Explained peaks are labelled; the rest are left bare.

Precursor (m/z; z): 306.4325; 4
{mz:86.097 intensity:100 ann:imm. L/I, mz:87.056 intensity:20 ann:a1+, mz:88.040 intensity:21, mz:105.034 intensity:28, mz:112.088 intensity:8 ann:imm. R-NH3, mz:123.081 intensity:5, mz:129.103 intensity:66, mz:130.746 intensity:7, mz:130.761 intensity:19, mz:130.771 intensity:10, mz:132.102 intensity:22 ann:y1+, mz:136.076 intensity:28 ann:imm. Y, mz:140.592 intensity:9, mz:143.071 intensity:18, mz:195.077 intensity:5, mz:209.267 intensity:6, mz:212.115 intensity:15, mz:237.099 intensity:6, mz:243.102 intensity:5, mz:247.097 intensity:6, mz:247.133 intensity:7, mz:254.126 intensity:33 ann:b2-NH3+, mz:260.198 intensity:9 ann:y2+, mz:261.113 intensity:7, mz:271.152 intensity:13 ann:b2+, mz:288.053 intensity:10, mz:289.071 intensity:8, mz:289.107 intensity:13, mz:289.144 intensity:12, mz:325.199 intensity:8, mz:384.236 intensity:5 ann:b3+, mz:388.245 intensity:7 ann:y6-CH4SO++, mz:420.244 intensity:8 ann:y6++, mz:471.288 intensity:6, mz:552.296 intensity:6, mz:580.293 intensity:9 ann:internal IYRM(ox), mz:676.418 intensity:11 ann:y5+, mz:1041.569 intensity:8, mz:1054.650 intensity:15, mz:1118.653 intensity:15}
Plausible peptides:
- NRIYRM(ox)IKL - almost certain
Molecular formula: C54H95N17O13S
Theoretical neutral mass: 1221.7016 Da
Error: -0.6 ppm
Matched intensity: 44%
Bond coverage: 5 of 8
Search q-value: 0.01
Observed mass: 1221.701 Da
Order not fixed by the main ion series: N1-R2, R5-I7

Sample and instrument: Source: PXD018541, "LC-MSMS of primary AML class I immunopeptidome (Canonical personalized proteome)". The sample derives from Homo sapiens. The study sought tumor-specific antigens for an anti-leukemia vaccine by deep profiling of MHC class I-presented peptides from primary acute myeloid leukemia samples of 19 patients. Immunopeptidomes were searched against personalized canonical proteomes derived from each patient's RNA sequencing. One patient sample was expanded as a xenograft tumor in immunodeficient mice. The sample: material: leukemic blasts; clinical group: acute myeloid leukemia; extract: MHC class I peptides. A protease was not used on the sample before the peptides were measured. The mass spectrometer used for acquisition was Q Exactive HF.